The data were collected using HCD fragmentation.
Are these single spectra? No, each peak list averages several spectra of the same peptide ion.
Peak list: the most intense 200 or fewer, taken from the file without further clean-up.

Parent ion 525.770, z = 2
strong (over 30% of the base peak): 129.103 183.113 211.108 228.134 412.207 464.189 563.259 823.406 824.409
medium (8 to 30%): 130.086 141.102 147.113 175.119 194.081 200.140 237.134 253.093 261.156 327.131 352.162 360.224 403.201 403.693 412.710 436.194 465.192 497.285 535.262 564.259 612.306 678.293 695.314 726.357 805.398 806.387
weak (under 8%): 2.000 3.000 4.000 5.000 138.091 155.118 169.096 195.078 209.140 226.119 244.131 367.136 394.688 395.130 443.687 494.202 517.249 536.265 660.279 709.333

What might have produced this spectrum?
LNPNDHVNK, 0.99

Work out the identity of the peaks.
823.406,y7
412.207,y7++
464.189,internal PNDH
563.259,internal PNDHV
824.409,y7 M+1
211.108,b2-NH3
228.134,b2
129.103,y1-H2O
497.285,y4
412.710,y7++ M+1
726.357,y6
261.156,y2
200.140,a2
612.306,y5
147.113,y1
327.131,internal PND
806.387,y7-NH3
237.134,internal HV
130.086,y1-NH3
805.398,y7-H2O
403.693,y7-NH3++
564.259,internal PNDHV M+1
253.093,internal DH
360.224,y3
352.162,internal DHV
403.201,y7-H2O++
465.192,internal PNDH M+1
367.136,internal NDH
709.333,y6-NH3
244.131,y2-NH3
209.140,internal HV-CO